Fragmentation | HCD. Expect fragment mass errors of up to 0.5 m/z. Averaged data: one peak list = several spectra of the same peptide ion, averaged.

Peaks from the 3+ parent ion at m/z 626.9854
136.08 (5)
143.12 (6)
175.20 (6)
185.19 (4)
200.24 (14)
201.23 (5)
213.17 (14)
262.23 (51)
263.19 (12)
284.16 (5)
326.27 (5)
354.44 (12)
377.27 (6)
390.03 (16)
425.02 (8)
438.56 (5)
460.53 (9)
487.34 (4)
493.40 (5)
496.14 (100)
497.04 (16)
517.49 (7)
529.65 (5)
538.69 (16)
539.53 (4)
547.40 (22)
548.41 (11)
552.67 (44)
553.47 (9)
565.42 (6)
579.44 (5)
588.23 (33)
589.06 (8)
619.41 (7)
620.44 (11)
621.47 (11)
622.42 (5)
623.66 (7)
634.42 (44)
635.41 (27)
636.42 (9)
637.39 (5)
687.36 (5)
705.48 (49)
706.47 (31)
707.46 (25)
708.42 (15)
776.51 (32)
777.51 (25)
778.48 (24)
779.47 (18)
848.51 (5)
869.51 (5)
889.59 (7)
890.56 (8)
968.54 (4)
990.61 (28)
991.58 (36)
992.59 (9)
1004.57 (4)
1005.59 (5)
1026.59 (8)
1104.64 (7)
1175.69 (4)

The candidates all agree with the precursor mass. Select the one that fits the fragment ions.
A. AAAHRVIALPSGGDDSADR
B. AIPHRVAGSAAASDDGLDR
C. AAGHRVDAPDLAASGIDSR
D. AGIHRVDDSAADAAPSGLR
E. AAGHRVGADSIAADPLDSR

AAGHRVDAPDLAASGIDSR (C). Series b and y, matched ions: 3 for A, 10 for B, 22 for C, 6 for D and 8 for E.

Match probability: 99%
Interpreted peaks:
  143.12 b2
  175.20 y1
  200.24 b3
  262.23 y2
  354.44 b7²⁺
  377.27 y3
  390.03 b8²⁺
  438.56 b9²⁺
  493.40 b5
  496.14 b10²⁺
  547.40 y5
  552.67 b11²⁺
  588.23 b12²⁺
  623.66 b13²⁺
  634.42 y6
  705.48 y7
  776.51 y8
  889.59 y9
  990.61 b10
  1004.57 y10